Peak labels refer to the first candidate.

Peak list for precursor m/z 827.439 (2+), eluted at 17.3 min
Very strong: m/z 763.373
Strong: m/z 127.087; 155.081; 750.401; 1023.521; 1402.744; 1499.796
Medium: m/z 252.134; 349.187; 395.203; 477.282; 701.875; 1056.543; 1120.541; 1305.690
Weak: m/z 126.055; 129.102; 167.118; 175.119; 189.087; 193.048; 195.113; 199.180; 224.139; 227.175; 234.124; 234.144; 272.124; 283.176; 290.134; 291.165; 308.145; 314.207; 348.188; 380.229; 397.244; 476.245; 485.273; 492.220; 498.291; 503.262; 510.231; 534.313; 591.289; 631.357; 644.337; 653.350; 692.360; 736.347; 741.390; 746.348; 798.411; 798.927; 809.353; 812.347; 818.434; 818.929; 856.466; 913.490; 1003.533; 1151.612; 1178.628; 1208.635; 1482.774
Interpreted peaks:
234.144: y2
291.165: y3
348.188: y4
476.245: y5
644.337: y7
741.390: y8
798.411: y9
1023.521: y11
1151.612: y12
1208.635: y13
1305.690: y14
653.350: y14²⁺
1402.744: y15
701.875: y15²⁺
1499.796: y16
750.401: y16²⁺
798.927: y17²⁺
155.081: b2
252.134: b3
349.187: b4
503.262: b6
631.357: b7
856.466: b9
913.490: b10
1178.628: b13
129.102: y1-H2O
1482.774: y16-NH3
234.124: b3-H2O
127.087: a2
224.139: a3
818.434: precursor-H2O²⁺
818.929: precursor-NH3²⁺
167.118: PP-CO internal
195.113: PP internal
283.176: PGK internal
380.229: PPGK internal
477.282: PPPGK internal
Peptide matches:
  GPPPPGKPQGPPAQGGSK: 99%
Formula: C73H116N22O22; Calculated mass: 1652.8635 Da; Intensity explained: 67%; Protein's organism: Homo sapiens; Order not fixed by the main ion series: P8-Q9, P12-A13, S17-K18

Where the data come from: Source species: Homo sapiens. Acquired with HCD fragmentation.